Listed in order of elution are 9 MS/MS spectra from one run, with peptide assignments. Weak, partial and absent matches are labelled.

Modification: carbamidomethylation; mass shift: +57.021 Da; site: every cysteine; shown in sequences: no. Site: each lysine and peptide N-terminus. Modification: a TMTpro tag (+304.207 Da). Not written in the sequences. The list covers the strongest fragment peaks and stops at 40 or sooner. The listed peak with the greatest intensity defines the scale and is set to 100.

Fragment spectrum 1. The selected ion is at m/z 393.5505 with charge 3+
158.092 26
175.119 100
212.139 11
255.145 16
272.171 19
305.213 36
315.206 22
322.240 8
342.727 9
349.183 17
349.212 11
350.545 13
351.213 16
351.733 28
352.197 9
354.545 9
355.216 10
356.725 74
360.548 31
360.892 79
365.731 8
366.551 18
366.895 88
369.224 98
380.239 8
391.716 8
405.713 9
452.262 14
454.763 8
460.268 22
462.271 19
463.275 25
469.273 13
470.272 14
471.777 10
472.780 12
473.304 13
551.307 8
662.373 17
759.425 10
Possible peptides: not identified
Observed mass: 1177.630 Da

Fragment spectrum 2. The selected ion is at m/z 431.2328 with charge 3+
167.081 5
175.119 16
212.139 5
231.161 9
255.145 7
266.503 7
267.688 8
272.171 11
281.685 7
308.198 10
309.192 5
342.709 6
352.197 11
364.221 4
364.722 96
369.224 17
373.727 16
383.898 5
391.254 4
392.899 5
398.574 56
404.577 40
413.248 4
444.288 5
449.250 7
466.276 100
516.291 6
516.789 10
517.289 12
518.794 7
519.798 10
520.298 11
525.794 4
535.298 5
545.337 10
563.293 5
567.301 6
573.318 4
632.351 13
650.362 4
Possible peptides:
- RTPS[Phospho]PPPR	very strong
PTMs: phosphorylation on S4
Matched intensity: 64%
Cleavages seen: 6 of 7
Source protein: Serine/arginine repetitive matrix protein 1 (SRRM1, Q8IYB3)
Observed mass: 1290.677 Da
Fragment matches:
167.081 5 none
175.119 16 y1
212.139 5 none
231.161 9 b1^2+
255.145 7 y2-17
266.503 7 none
267.688 8 none
272.171 11 y2
281.685 7 b2^2+
308.198 10 none
309.192 5 none
342.709 6 none
352.197 11 y3-17
364.221 4 none
364.722 96 b4-98^2+
369.224 17 y3
373.727 16 none
383.898 5 none
391.254 4 none
392.899 5 none
398.574 56 prec-98^3+
404.577 40 none
413.248 4 b5-98^2+
444.288 5 none
449.250 7 y4-17
466.276 100 y4
516.291 6 none
516.789 10 none
517.289 12 none
518.794 7 none
519.798 10 none
520.298 11 none
525.794 4 none
535.298 5 y5-98
545.337 10 b2-17
563.293 5 none
567.301 6 none
573.318 4 none
632.351 13 y6-98
650.362 4 none

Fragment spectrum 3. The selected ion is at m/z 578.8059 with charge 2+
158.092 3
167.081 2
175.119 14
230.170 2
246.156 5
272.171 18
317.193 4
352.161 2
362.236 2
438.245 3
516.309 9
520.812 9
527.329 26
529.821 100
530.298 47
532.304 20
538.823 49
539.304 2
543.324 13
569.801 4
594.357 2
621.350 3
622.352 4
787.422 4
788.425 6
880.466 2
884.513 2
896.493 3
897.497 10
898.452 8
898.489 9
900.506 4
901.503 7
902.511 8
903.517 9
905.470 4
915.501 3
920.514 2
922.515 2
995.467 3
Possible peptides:
- TGS[Phospho]PLAAR	strong
- T[Phospho]GSPLAAR	very weak
The site of the modification is ambiguous.
PTMs: phosphorylation on S3
Matched intensity: 41%
Cleavages seen: 4 of 7
Source protein: Interferon-induced helicase C domain-containing protein 1 (IFIH1, Q9BYX4)
Observed mass: 1155.597 Da
Fragment matches, assuming the first:
158.092 3 y1-17
167.081 2 none
175.119 14 y1
230.170 2 none
246.156 5 y2
272.171 18 none
317.193 4 y3
352.161 2 none
362.236 2 none
438.245 3 none
516.309 9 none
520.812 9 none
527.329 26 y5
529.821 100 prec-98^2+
530.298 47 none
532.304 20 b3-98
538.823 49 none
539.304 2 none
543.324 13 none
569.801 4 prec-18^2+
594.357 2 none
621.350 3 none
622.352 4 none
787.422 4 none
788.425 6 none
880.466 2 none
884.513 2 b7-98
896.493 3 none
897.497 10 none
898.452 8 none
898.489 9 none
900.506 4 none
901.503 7 none
902.511 8 none
903.517 9 none
905.470 4 none
915.501 3 none
920.514 2 none
922.515 2 none
995.467 3 none

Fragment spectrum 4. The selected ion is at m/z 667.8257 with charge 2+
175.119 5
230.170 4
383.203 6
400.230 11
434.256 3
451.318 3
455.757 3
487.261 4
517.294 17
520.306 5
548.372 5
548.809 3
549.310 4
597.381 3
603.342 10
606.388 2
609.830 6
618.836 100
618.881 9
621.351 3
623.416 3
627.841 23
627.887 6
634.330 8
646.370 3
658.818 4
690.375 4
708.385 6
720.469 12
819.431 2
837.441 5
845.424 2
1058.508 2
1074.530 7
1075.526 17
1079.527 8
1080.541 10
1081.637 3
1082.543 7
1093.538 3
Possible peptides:
- SQT[Phospho]FSPGAR	strong
- SQTFS[Phospho]PGAR	very weak
The site of the modification is ambiguous.
PTMs: phosphorylation on T3
Matched intensity: 47%
Cleavages seen: 5 of 8
Source protein: Protein WWC3 (WWC3, Q9ULE0)
Observed mass: 1333.637 Da
Fragment matches, assuming the first:
175.119 5 y1
230.170 4 none
383.203 6 y4-17
400.230 11 y4
434.256 3 none
451.318 3 none
455.757 3 none
487.261 4 y5
517.294 17 none
520.306 5 b2
548.372 5 none
548.809 3 none
549.310 4 none
597.381 3 none
603.342 10 b3-98
606.388 2 none
609.830 6 none
618.836 100 prec-98^2+
618.881 9 none
621.351 3 none
623.416 3 none
627.841 23 none
627.887 6 none
634.330 8 y6
646.370 3 none
658.818 4 prec-18^2+
690.375 4 none
708.385 6 none
720.469 12 none
819.431 2 none
837.441 5 b5-98
845.424 2 y8-98
1058.508 2 none
1074.530 7 none
1075.526 17 none
1079.527 8 none
1080.541 10 none
1081.637 3 none
1082.543 7 none
1093.538 3 none

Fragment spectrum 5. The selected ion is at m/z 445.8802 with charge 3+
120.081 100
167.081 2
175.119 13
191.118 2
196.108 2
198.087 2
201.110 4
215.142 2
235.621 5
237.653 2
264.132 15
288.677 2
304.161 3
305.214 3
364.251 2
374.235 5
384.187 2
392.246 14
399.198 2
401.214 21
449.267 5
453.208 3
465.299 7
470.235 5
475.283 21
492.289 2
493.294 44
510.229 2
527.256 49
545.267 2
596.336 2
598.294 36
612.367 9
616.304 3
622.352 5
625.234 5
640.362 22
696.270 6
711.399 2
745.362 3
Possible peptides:
- STFAGS[Phospho]PER	very strong
PTMs: phosphorylation on S6
Matched intensity: 91%
Cleavages seen: 7 of 8
Source protein: CWF19-like protein 2 (CWF19L2, Q2TBE0)
Observed mass: 1334.619 Da
Fragment matches:
120.081 100 immonium F
167.081 2 none
175.119 13 y1
191.118 2 none
196.108 2 none
198.087 2 none
201.110 4 y3^2+
215.142 2 none
235.621 5 y4-98^2+
237.653 2 none
264.132 15 y5-98^2+
288.677 2 none
304.161 3 y2
305.214 3 cleaved tag
364.251 2 a1
374.235 5 none
384.187 2 y3-17
392.246 14 b1
399.198 2 none
401.214 21 y3
449.267 5 none
453.208 3 none
465.299 7 a2
470.235 5 y4-98
475.283 21 b2-18
492.289 2 none
493.294 44 b2
510.229 2 none
527.256 49 y5-98
545.267 2 none
596.336 2 none
598.294 36 y6-98
612.367 9 a3
616.304 3 none
622.352 5 b3-18
625.234 5 y5
640.362 22 b3
696.270 6 y6
711.399 2 b4
745.362 3 y7-98

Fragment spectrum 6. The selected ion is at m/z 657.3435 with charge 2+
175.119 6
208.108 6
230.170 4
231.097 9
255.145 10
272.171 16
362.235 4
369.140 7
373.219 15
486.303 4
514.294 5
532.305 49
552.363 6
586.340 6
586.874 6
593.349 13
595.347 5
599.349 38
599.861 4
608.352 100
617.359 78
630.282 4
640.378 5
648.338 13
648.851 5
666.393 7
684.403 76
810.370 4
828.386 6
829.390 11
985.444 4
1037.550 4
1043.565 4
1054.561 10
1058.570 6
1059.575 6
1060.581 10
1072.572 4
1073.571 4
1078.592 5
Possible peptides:
- GST[Phospho]PTLTPR	moderate
- GS[Phospho]TPTLTPR	very weak
The site of the modification is ambiguous.
Source protein: RBPJ-interacting and tubulin-associated protein 1 (RITA1, Q96K30)
Observed mass: 1312.672 Da
Fragment matches, assuming the first:
175.119 6 y1
208.108 6 none
230.170 4 none
231.097 9 none
255.145 10 y2-17
272.171 16 y2
362.235 4 b1
369.140 7 none
373.219 15 y3
486.303 4 y4
514.294 5 none
532.305 49 b3-98
552.363 6 none
586.340 6 none
586.874 6 none
593.349 13 none
595.347 5 none
599.349 38 none
599.861 4 none
608.352 100 prec-98^2+
617.359 78 none
630.282 4 b3
640.378 5 none
648.338 13 prec-18^2+
648.851 5 none
666.393 7 y6-18
684.403 76 y6
810.370 4 b5-18
828.386 6 b5
829.390 11 none
985.444 4 none
1037.550 4 none
1043.565 4 none
1054.561 10 none
1058.570 6 none
1059.575 6 none
1060.581 10 none
1072.572 4 none
1073.571 4 none
1078.592 5 none

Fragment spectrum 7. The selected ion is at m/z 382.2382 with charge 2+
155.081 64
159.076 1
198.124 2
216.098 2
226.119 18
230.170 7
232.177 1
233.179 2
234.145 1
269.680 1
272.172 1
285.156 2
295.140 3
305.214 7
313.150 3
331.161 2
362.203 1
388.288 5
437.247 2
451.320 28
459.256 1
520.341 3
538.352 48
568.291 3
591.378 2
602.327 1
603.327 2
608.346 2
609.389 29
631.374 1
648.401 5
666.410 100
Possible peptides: unknown
Observed mass: 762.462 Da

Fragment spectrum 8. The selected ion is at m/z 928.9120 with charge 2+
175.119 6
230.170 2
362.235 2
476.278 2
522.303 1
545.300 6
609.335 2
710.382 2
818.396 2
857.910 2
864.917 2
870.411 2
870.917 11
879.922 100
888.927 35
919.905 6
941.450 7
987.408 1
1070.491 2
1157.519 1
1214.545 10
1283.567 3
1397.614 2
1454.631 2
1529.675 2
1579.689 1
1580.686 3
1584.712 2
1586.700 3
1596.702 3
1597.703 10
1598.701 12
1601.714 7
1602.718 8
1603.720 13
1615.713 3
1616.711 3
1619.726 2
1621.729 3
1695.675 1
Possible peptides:
- GNS[Phospho]GSEACTSSFLR	very strong
PTMs: phosphorylation on S3
Matched intensity: 55%
Cleavages seen: 11 of 13
Source protein: Zinc finger protein 106 (ZNF106, Q9H2Y7)
Observed mass: 1855.809 Da
Fragment matches:
175.119 6 y1
230.170 2 none
362.235 2 b1
476.278 2 b2
522.303 1 y4
545.300 6 b3-98
609.335 2 y5
710.382 2 y6
818.396 2 b6-98
857.910 2 none
864.917 2 none
870.411 2 y7
870.917 11 none
879.922 100 prec-98^2+
888.927 35 none
919.905 6 prec-18^2+
941.450 7 y8
987.408 1 b7
1070.491 2 y9
1157.519 1 y10
1214.545 10 y11
1283.567 3 y12-98
1397.614 2 y13-98
1454.631 2 none
1529.675 2 none
1579.689 1 none
1580.686 3 none
1584.712 2 b13-98
1586.700 3 none
1596.702 3 none
1597.703 10 none
1598.701 12 none
1601.714 7 none
1602.718 8 none
1603.720 13 none
1615.713 3 none
1616.711 3 none
1619.726 2 none
1621.729 3 none
1695.675 1 none

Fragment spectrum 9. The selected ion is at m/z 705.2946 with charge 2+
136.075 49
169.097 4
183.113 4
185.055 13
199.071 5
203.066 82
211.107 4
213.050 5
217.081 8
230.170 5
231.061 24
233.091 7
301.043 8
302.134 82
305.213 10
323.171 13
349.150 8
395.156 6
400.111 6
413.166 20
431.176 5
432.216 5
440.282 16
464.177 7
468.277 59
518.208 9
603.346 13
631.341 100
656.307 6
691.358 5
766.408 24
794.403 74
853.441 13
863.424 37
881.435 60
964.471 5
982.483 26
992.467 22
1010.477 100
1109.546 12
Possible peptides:
- YYYSEVS[Phospho]D	very strong
PTMs: phosphorylation on S7
Matched intensity: 86%
Cleavages seen: 6 of 7
Source protein: MIF4G domain-containing protein (MIF4GD, A9UHW6)
Observed mass: 1408.575 Da
Fragment matches:
136.075 49 immonium Y
169.097 4 none
183.113 4 none
185.055 13 none
199.071 5 int(SE-18)
203.066 82 y2-98
211.107 4 none
213.050 5 none
217.081 8 int(SE)
230.170 5 none
231.061 24 none
233.091 7 none
301.043 8 y2
302.134 82 y3-98
305.213 10 cleaved tag
323.171 13 none
349.150 8 none
395.156 6 none
400.111 6 y3
413.166 20 none
431.176 5 y4-98
432.216 5 none
440.282 16 a1
464.177 7 none
468.277 59 b1
518.208 9 y5-98
603.346 13 a2
631.341 100 b2
656.307 6 prec-98^2+
691.358 5 none
766.408 24 a3
794.403 74 b3
853.441 13 a4
863.424 37 b4-18
881.435 60 b4
964.471 5 none
982.483 26 a5
992.467 22 b5-18
1010.477 100 b5
1109.546 12 b6

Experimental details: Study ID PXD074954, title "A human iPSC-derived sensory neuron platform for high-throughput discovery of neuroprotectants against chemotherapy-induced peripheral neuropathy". organism=Homo sapiens. Sample conditions: run type: fraction series; extract: Fe-NTA phosphopeptide enrichment; fraction: 23. The peptides come from proteins digested with trypsin. Run on Orbitrap Ascend, fragmented with HCD.